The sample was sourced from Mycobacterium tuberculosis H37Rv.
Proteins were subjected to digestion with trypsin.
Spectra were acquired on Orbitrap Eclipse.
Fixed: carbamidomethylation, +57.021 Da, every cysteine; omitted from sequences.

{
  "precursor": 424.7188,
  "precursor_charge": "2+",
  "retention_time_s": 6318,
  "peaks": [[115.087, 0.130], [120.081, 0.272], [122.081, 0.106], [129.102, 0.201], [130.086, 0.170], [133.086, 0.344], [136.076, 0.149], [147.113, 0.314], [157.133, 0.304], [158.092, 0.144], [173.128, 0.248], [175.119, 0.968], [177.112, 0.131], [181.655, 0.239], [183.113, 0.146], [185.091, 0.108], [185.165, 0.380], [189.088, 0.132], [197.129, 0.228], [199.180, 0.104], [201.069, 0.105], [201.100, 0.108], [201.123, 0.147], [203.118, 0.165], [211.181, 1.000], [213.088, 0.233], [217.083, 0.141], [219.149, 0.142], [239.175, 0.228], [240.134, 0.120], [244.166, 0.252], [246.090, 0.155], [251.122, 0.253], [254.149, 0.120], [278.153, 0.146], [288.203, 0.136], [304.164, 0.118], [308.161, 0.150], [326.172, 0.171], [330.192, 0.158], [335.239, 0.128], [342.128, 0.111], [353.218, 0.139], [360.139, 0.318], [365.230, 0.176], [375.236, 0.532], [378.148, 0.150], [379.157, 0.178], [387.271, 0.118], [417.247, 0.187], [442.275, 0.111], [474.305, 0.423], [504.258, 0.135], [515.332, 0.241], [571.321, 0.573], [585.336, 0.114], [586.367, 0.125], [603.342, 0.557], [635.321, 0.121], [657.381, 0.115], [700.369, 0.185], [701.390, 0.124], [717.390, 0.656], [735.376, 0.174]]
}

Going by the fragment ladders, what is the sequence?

The precursor at m/z 424.7188 with charge 2+ has a neutral mass of 847.423 Da.

y-ion series, C-terminus onward, starting at 19.018 (water plus a proton):
y1 175.119: +156.101 = R
y2 288.203: +113.084 = L/I
y3 375.236: +87.033 = S
y4 474.305: +99.069 = V
y5 603.342: +129.037 = E
y6 717.390: +114.048 = N
Delta mass, final y ion to intact peptide (MH+): 131.04 = M

Spectrum assigned to MNEVSIR (calc. 847.422 Da). The masses do not tell L from I, so that choice is not read from the ladders.

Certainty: near certain, 99%
Peak labels: y1-17 (158.092) | y1 (175.119) | b2 (246.090) | y2 (288.203) | y3 (375.236) | y4 (474.305) | y5-18 (585.336) | y5 (603.342) | y6-17 (700.369) | y6 (717.390)